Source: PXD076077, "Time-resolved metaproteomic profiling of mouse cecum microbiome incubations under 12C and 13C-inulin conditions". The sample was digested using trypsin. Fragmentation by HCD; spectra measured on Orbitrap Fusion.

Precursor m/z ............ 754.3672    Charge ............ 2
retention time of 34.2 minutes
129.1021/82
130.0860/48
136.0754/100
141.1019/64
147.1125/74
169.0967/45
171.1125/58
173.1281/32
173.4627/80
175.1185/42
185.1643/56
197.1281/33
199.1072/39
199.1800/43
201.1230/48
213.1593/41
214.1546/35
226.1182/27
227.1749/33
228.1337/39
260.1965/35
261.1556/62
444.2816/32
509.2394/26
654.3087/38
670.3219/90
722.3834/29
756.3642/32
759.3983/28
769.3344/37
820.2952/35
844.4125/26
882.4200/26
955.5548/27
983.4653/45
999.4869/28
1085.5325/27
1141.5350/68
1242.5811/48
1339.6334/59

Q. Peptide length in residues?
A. Length: 15 residues.

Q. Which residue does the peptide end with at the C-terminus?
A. K, lysine.

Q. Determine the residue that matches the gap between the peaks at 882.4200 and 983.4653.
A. The peaks are 101.0453 apart, matching threonine (T) with residue mass 101.0477.

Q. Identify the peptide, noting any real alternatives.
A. PAPTGTTLDFSDASK (0.99)

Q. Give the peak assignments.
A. 129.1021 is y(1)-H2O, 130.0860 is y(1)-NH3, 141.1019 is a(2), 147.1125 is y(1), 169.0967 is b(2), 654.3087 is y(6), 670.3219 is y(13)++, 769.3344 is y(7), 882.4200 is y(8), 983.4653 is y(9), 1141.5350 is y(11), 1242.5811 is y(12), 1339.6334 is y(13)

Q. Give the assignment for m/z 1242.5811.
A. m/z 1242.5811 is y(12): the last 12 residues (TGTTLDFSDASK), charge 1+.

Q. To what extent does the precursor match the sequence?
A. Error -0.2 ppm vs. calculated m/z 754.3674.

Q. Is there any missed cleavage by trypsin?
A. No site was missed.

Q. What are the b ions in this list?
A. b2.